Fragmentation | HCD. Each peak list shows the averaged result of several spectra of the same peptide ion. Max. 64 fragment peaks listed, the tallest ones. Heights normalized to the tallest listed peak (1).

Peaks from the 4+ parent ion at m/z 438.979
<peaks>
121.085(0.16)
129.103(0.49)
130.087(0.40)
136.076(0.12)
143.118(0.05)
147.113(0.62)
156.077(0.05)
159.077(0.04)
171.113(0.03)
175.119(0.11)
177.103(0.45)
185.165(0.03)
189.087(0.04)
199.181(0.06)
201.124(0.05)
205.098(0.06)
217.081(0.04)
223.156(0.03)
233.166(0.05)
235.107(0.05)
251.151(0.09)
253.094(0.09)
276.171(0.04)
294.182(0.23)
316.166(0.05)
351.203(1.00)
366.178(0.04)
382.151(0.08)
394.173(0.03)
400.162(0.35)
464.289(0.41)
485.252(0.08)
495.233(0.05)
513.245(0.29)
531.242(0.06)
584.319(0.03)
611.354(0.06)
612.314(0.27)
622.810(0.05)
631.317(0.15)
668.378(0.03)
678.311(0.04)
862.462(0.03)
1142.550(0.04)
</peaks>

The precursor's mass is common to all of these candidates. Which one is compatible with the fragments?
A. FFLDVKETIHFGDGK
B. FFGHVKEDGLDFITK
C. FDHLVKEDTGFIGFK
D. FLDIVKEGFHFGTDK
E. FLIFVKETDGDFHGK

C, peptide FDHLVKEDTGFIGFK. In terms of matched b and y ions, the counts are 1 for A, 1 for B, 10 for C, 1 for D and 1 for E.

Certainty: 0.99
Peak labels: 129.103 [y1-H2O], 130.087 [y1-NH3], 143.118 [internal-IG-CO], 147.113 [y1], 159.077 [internal-TG], 171.113 [internal-IG], 177.103 [internal-GF-CO], 189.087 [internal-DT-CO], 205.098 [internal-GF], 217.081 [internal-DT], 223.156 [internal-HL-CO], 235.107 [a2], 251.151 [internal-HL], 253.094 [internal-DH], 276.171 [y2-H2O], 294.182 [y2], 351.203 [y3], 366.178 [internal-DHL], 382.151 [b3-H2O], 400.162 [b3], 464.289 [y4], 485.252 [a4], 495.233 [b4-H2O], 513.245 [b4], 584.319 [a5], 611.354 [y5], 612.314 [b5], 668.378 [y6], 1142.550 [b10]